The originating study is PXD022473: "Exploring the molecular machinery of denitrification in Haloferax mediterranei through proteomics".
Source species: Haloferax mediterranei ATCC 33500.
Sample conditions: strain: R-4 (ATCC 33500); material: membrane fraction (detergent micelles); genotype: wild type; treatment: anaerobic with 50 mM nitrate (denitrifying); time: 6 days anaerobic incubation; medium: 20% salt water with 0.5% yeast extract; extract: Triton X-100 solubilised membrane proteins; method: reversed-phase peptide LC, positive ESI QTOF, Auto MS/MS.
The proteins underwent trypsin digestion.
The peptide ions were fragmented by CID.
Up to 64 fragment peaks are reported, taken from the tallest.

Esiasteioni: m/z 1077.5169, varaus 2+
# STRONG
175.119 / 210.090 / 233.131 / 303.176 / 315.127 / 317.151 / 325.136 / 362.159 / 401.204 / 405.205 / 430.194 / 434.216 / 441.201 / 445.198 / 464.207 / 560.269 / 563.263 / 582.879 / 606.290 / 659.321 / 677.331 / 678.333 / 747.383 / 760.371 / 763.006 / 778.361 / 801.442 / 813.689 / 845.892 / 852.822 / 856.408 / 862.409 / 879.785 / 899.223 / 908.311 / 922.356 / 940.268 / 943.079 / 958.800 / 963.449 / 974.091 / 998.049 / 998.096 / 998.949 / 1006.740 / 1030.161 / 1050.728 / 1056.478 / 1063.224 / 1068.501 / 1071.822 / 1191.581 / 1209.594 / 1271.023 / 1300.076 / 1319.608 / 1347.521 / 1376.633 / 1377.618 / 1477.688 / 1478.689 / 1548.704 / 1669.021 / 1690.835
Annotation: 175.12 [y1] | 303.18 [y2] | 317.15 [b4] | 434.22 [y3] | 464.21 [b5] | 563.26 [y4] | 606.29 [b7] | 659.32 [b8-H2O] | 677.33 [b8] | 747.38 [y6] | 760.37 [b9-H2O] | 778.36 [b9] | 845.89 [y16 2+] | 862.41 [y7] | 963.45 [b11] | 1068.50 [prec-H2O 2+] | 1191.58 [y10] | 1319.61 [y11] | 1376.63 [y12] | 1477.69 [y13] | 1478.69 [b16] | 1548.70 [y14] | 1690.84 [y16]
Top hit: GTSAFAAATGQTVEDALEMQR [99%]
Theoretical neutral mass: 2153.0059 Da
Error: +6.2 ppm
Intensity explained: 40%
Cleavages seen: 14 of 20
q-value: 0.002
Source protein: Poly(3-hydroxyalkanoate) polymerase subunit PhaE (phaE, I3R9Z3)
Specificity: one end was not made by the enzyme
Residues the ladder does not order: G1-A4, T12-E14